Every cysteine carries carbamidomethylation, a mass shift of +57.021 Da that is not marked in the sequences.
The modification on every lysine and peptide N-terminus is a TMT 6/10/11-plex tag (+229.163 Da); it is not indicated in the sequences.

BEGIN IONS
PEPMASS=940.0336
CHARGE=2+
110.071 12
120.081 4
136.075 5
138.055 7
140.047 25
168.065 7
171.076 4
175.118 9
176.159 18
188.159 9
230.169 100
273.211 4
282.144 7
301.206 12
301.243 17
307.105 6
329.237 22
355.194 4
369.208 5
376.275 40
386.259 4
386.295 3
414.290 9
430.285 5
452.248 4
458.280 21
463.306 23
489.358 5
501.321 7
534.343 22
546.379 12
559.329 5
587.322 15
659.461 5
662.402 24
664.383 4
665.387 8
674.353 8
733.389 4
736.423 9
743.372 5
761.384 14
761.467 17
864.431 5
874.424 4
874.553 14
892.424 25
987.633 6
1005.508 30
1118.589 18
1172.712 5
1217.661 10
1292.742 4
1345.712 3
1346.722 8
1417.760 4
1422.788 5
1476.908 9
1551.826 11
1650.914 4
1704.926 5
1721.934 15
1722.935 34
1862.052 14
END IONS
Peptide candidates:
  VEESSMLLVQASK (prob. 99%)
Cleavages seen: 12 of 12 | Source protein: Vinculin (NEMVEDRAFT_v1g245872, A7SKI3) | Protein's organism: Nematostella vectensis | Neutral mass: 1878.053 Da
Marked peaks:
230.17	intact tag
376.28	y1
1005.51	b7
892.42	b6
662.40	y4
463.31	y2
329.24	b1
534.34	y3
458.28	b2
1118.59	b8
301.24	a1
761.47	y5
587.32	b3
761.38	b5
874.55	y6
1217.66	b9
674.35	b4
987.63	y7
430.29	a2
743.37	b5-H2O
559.33	a3
864.43	a6
733.39	a5
1292.74	y10
1345.71	b10

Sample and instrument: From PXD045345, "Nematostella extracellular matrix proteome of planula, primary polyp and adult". Sample origin: Nematostella vectensis. Sample details: material: decellularized mesoglea (extracellular matrix). The peptides result from digestion with trypsin. The experiment used Q Exactive as its mass spectrometer.